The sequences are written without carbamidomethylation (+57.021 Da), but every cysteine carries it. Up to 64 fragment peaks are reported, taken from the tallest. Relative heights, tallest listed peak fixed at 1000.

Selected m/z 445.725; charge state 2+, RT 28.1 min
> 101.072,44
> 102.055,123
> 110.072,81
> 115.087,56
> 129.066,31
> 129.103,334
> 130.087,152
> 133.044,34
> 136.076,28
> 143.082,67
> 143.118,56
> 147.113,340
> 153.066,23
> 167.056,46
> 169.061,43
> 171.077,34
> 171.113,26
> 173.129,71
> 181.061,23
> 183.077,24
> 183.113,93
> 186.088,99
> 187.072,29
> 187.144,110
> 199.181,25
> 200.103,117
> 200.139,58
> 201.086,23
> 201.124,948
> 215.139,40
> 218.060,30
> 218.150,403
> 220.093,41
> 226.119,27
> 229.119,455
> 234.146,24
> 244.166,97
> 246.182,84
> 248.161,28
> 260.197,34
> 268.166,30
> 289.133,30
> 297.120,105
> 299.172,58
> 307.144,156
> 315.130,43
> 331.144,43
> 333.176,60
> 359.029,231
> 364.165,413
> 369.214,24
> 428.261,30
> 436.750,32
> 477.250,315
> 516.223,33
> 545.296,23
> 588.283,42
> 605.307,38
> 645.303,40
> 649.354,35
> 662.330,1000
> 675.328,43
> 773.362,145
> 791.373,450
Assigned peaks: 101.072 is Q immonium; 102.055 is E immonium; 129.103 is y1-H2O; 130.087 is y1-NH3; 133.044 is C(cam) immonium; 143.118 is LG-CO internal; 147.113 is y1; 169.061 is EG-H2O internal; 171.113 is LG internal; 186.088 is GQ internal; 187.072 is EG internal; 201.124 is a2; 218.060 is GC internal; 229.119 is b2; 289.133 is y2-H2O; 297.120 is EGQ-H2O internal; 299.172 is GQL internal; 307.144 is y2; 315.130 is EGQ internal; 331.144 is LGC internal; 364.165 is y3; 477.250 is y4; 588.283 is y5-NH3; 605.307 is y5; 645.303 is y6-NH3; 662.330 is y6; 773.362 is y7-H2O; 791.373 is y7
Match: VEGQLGCK, near certain
Backbone bonds with an ion: 7 of 7
Precursor neutral mass: 889.435 Da
Order not fixed by the main ion series: none

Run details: Organism(s): Homo sapiens. Recorded for this sample: material: colorectal tissue, microdissected cells (FFPE); clinical group: cancer. Digestion of the proteins employed trypsin. Spectra were acquired by HCD fragmentation.